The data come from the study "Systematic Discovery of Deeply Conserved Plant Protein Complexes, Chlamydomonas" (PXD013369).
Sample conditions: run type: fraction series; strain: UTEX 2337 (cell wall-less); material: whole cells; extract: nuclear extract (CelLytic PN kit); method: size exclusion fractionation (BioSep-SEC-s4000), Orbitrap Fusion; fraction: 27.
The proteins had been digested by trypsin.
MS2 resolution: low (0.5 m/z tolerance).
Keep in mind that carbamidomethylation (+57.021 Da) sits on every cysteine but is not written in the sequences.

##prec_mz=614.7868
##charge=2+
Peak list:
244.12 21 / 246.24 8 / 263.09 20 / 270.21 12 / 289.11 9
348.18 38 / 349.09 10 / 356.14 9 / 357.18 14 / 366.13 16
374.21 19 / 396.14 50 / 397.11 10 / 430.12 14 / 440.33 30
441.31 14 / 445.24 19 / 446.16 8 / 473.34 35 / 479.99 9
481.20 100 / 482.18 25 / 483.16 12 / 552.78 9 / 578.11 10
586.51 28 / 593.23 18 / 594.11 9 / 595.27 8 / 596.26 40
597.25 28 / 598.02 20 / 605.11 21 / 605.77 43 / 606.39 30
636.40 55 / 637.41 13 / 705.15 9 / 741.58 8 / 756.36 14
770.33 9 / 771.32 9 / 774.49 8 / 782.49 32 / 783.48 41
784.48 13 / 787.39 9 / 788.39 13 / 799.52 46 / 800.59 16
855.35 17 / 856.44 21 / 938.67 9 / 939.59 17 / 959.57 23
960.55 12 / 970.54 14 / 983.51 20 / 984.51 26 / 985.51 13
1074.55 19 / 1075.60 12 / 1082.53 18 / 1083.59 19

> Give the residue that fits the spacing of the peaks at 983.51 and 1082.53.
Gap of 99.02 observed, consistent with residue mass 99.07 for valine (V).

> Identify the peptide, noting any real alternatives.
GPDCYYVQVK 99%

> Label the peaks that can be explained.
636.40 = y5, 799.52 = y6, 605.77 = precursor-18^2+, 473.34 = y4, 782.49 = y6-17, 586.51 = y9^2+, 959.57 = y7, 983.51 = b8, 1074.55 = y8, 374.21 = y3, 1082.53 = b9, 593.23 = b5, 855.35 = b7, 800.59 = y6 isotope, 756.36 = b6, 430.12 = b4, 637.41 = y5 isotope, 1075.60 = y8 isotope, 270.21 = b3, 960.55 = y7 isotope, 594.11 = b5 isotope, 246.24 = y2

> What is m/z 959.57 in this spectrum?
At m/z 959.57: y7, corresponding to the last 7 residues (CYYVQVK), charge 1+.

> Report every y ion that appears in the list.
y2, y3, y4, y5, y6, y7, y8 and y9.

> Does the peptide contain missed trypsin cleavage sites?
No missed sites.